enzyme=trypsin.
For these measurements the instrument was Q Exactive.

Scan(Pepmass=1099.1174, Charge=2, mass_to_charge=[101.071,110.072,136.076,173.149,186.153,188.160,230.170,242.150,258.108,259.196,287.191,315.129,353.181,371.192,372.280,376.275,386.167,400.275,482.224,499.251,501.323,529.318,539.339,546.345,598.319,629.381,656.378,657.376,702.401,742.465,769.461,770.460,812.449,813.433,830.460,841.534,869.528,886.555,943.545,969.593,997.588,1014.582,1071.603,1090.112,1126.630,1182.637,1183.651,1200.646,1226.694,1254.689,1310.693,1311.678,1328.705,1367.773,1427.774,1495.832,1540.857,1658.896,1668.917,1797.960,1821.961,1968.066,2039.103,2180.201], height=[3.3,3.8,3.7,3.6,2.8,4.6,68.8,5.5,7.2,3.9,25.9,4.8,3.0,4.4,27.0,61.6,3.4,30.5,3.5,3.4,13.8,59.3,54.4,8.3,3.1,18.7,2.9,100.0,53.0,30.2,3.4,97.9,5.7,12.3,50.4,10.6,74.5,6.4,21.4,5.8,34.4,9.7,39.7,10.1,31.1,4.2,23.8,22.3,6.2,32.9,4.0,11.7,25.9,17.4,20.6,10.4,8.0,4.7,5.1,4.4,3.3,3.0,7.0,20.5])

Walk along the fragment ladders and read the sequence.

For precursor m/z 1099.1174 and charge 2+: neutral mass 2196.220 Da.

For the y series, read from the C-terminus and start from water plus a proton (19.018):
y1 376.275: +357.257 = K(+229.16)
y2 539.339: +163.064 = Y
y3 702.401: +163.062 = Y
y4 830.460: +128.059 = Q
y5 943.545: +113.085 = L/I
y6 1014.582: +71.037 = A
y7 1071.603: +57.021 = G
y8 1200.646: +129.043 = E
y9 1328.705: +128.059 = Q
y10 1427.774: +99.069 = V
y11 1540.857: +113.083 = L/I
y12 1668.917: +128.060 = Q
y13 1797.960: +129.043 = E
What is left from the last y ion to MH+: 399.27 = possibly A + V, or G + L/I, after taking off the terminal +229.16

From the N-terminus, the b series, with one proton (1.007) as its origin:
b1 287.191: +286.184 = G with the terminal +229.16
b2 400.275: +113.084 = L/I
b3 529.318: +129.043 = E
b4 657.376: +128.058 = Q
b5 770.460: +113.084 = L/I
b6 869.528: +99.068 = V
b7 997.588: +128.060 = Q
b8 1126.630: +129.042 = E
b9 1183.651: +57.021 = G
b10 1254.689: +71.038 = A
b11 1367.773: +113.084 = L/I
b12 1495.832: +128.059 = Q
b13 1658.896: +163.064 = Y
b14 1821.961: +163.065 = Y
Interval from the last b ion to the full peptide (MH+ less H2O): 357.26 = K(+229.16)

(tmt)-GIEQLVQEGAIQYYK(tmt) matches; calculated mass 2196.220 Da. Telling L from I takes more than these masses.

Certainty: confident, 99%
Fragment annotation: y1 (376.275), y2 (539.339), y3 (702.401), y4 (830.460), y5 (943.545), y6 (1014.582), y7 (1071.603), y8 (1200.646), y9 (1328.705), y10 (1427.774), y11 (1540.857), y12 (1668.917), y13 (1797.960), b1 (287.191), b2 (400.275), b3 (529.318), b4 (657.376), b5 (770.460), b6 (869.528), b7 (997.588), b8 (1126.630), b9 (1183.651), b10 (1254.689), b11 (1367.773), b12 (1495.832), b13 (1658.896), b14 (1821.961), y4-H2O (812.449), y4-NH3 (813.433), y8-H2O (1182.637), y9-H2O (1310.693), y9-NH3 (1311.678), a1 (259.196), a2 (372.280), a3 (501.323), a4 (629.381), a5 (742.465), a6 (841.534), a7 (969.593), a10 (1226.694), precursor-H2O^2 (1090.112), int. QL (242.150), int. EQ (258.108), int. QEG (315.129), int. IEQ-H2O (353.181), int. IEQ (371.192), int. QEGA (386.167), immonium Q (101.071), immonium Y (136.076), tag ion (230.170)